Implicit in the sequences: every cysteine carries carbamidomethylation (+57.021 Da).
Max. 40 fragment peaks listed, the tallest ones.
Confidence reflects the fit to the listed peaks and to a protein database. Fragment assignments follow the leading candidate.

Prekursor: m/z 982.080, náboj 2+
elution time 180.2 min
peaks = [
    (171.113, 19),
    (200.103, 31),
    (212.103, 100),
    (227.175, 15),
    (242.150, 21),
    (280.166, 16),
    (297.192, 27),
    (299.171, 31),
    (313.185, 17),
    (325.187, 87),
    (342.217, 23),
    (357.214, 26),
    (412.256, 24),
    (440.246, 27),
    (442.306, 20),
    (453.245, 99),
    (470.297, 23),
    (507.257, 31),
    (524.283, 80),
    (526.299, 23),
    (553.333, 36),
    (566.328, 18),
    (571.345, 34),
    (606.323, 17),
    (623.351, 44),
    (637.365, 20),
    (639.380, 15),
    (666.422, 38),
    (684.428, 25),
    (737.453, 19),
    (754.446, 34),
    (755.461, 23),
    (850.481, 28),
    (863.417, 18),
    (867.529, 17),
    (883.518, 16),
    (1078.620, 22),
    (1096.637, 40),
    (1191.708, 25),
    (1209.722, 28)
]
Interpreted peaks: 754.446 -> y7; 867.529 -> y8; 227.175 -> b2; 470.297 -> b5; 571.345 -> b6; 684.428 -> b7; 755.461 -> b8; 883.518 -> b9; 1096.637 -> b12; 1209.722 -> b13; 412.256 -> y4-H2O; 553.333 -> b6-H2O; 666.422 -> b7-H2O; 737.453 -> b8-H2O; 1078.620 -> b12-H2O; 1191.708 -> b13-H2O; 299.171 -> int(QAV); 313.185 -> int(IAQ); 325.187 -> int(LPN); 357.214 -> int(LSGV); 453.245 -> int(PNIQ); 524.283 -> int(PNIQA); 623.351 -> int(PNIQAV)
Likeliest peptide: LLSGVTIAQGGVLPNIQAVL, 0.90
Formula: C89H155N23O26
Calculated monoisotopic mass: 1962.1514 Da
Explained intensity: 64%
Measured neutral mass: 1962.145 Da
Peptide ends: one end was not made by the enzyme

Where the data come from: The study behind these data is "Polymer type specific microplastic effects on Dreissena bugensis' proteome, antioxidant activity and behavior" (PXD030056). The sample was obtained from Dreissena rostriformis bugensis. Quagga mussels (Dreissena bugensis) were exposed for nine days to microplastic particles of polyamide, polyethylene terephthalate, polystyrene or polylactic acid, or to ground mussel shell as a natural particle control. Behaviour, antioxidant enzyme activity and the digestive gland proteome were compared between exposure groups. Conditions of this sample: material: digestive gland. Protease for the digest: trypsin. Spectra were acquired on Q Exactive HF-X.